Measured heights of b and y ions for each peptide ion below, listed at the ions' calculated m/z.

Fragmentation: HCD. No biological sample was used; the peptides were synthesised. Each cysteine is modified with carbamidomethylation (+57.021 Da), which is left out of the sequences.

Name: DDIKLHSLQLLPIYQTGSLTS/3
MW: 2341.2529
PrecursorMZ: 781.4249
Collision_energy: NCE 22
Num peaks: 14
106.05 10 y1
207.10 48 y2
525.78 14 b9^2
565.28 10 y6
582.32 24 b10^2
638.87 100 b11^2
743.94 14 b13^2
825.47 14 b14^2
889.50 29 b15^2
940.02 10 b16^2
968.53 10 b17^2
1012.05 29 b18^2
1066.54 19 y10
1068.59 38 b19^2

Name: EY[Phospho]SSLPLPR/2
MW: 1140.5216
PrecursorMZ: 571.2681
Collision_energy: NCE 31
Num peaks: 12
175.12 3 y1
241.66 1 y4^2
272.17 17 y2
373.08 4 b2
385.26 6 y3
460.11 2 b3
482.31 100 y4
547.14 2 b4
595.39 11 y5
682.42 13 y6
769.46 23 y7
1012.49 2 y8

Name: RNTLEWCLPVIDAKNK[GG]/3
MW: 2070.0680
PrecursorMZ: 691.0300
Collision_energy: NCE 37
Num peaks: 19
243.15 8 b4^2
261.16 20 y1
372.20 6 b3
375.20 33 y2
400.71 5 b6^2
480.72 6 b7^2
485.28 19 b4
499.79 9 y8^2
503.29 24 y3
556.33 4 y9^2
574.33 39 y4
614.33 100 b5
689.36 31 y5
800.40 39 b6
802.44 39 y6
901.51 10 y7
960.44 57 b7
998.56 37 y8
1073.52 26 b8

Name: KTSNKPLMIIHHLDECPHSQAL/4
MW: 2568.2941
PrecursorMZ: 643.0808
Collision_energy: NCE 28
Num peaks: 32
132.10 73 y1
203.14 27 y2
385.23 18 b7^2
450.75 9 b8^2
467.60 36 b12^3
505.29 9 b13^3
507.29 9 b9^2
543.64 18 b14^3
559.32 55 b5
632.37 73 b11^2
652.34 36 y6
653.80 45 y11^2
671.00 27 y17^3
700.90 27 b12^2
713.70 18 y18^3
718.03 18 b18^3
722.33 27 y12^2
747.04 36 b19^3
778.87 18 y13^2
780.72 27 y20^3
789.73 36 b20^3
812.37 27 y7
813.41 82 b21^3
814.41 100 y21^3
835.41 36 y14^2
900.93 45 y15^2
941.41 18 y8
957.47 18 y16^2
1006.00 45 y17^2
1056.44 27 y9
1126.67 9 b10
1169.53 9 y10

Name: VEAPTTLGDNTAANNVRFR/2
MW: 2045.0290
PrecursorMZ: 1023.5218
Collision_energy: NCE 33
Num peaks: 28
175.12 14 y1
229.12 17 b2
300.16 12 b3
322.19 7 y2
478.29 2 y3
498.26 1 b5
524.79 1 y9^2
577.36 1 y4
581.81 100 y10^2
599.30 4 b6
639.32 4 y11^2
667.83 4 y12^2
691.40 1 y5
712.39 5 b7
724.37 4 y13^2
774.90 4 y14^2
805.44 1 y6
825.42 2 y15^2
873.95 34 y16^2
876.48 3 y7
884.44 7 b9
909.47 90 y17^2
947.52 3 y8
973.99 3 y18^2
1048.56 1 y9
1162.61 23 y10
1277.63 2 y11
1334.66 6 y12

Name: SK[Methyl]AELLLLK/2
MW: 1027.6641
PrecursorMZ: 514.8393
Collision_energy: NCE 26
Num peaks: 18
147.11 54 y1
230.15 15 b2
260.20 40 y2
301.19 6 b3
328.70 5 b6^2
373.28 9 y3
385.24 11 b7^2
430.23 8 b4
441.79 2 b8^2
471.32 7 y8^2
486.36 2 y4
543.31 12 b5
599.45 6 y5
656.40 44 b6
728.49 6 y6
769.48 100 b7
799.53 44 y7
882.57 61 b8

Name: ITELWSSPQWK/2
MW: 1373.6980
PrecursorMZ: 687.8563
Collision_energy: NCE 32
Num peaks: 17
147.11 8 y1
215.14 44 b2
333.19 30 y2
344.18 56 b3
457.27 10 b4
459.73 1 y7^2
461.25 4 y3
516.27 2 y8^2
558.30 78 y4
643.34 5 b5
645.34 36 y5
730.38 2 b6
732.37 88 y6
918.45 100 y7
1031.53 35 y8
1160.57 30 y9
1261.62 16 y10